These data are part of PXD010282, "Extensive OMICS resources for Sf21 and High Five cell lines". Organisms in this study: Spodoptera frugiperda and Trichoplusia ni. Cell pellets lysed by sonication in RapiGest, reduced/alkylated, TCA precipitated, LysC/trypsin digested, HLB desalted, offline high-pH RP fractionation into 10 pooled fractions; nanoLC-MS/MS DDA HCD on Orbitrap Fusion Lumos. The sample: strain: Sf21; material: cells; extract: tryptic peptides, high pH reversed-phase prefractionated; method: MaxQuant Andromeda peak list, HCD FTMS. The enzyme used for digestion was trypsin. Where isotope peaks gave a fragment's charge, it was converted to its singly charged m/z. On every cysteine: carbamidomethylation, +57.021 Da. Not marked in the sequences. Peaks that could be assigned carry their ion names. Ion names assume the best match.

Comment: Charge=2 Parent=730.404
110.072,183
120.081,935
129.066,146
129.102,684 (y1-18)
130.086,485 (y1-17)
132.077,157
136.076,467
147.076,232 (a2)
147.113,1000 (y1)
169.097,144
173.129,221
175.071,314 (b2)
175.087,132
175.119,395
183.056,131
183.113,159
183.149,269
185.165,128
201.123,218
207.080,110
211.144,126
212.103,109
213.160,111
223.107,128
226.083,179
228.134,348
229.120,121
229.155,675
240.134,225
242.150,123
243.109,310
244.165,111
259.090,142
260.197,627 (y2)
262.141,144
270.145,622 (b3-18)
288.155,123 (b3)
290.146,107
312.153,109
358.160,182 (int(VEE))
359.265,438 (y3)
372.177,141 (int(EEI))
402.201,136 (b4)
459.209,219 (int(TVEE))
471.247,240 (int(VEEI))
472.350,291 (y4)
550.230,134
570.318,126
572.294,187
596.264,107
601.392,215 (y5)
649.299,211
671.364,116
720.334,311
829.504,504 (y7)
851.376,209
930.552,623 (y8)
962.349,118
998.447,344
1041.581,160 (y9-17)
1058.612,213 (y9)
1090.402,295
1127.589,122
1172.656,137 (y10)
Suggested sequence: SSLNQTVEEIVIK (very high, 99%)
Matched intensity: 45%; Protein: SFRICE_023454 (SFRICE_023454, A0A2H1VXP1); Protein positions: 1676-1688; Organism: Spodoptera frugiperda; Order taken from the database: V7-E8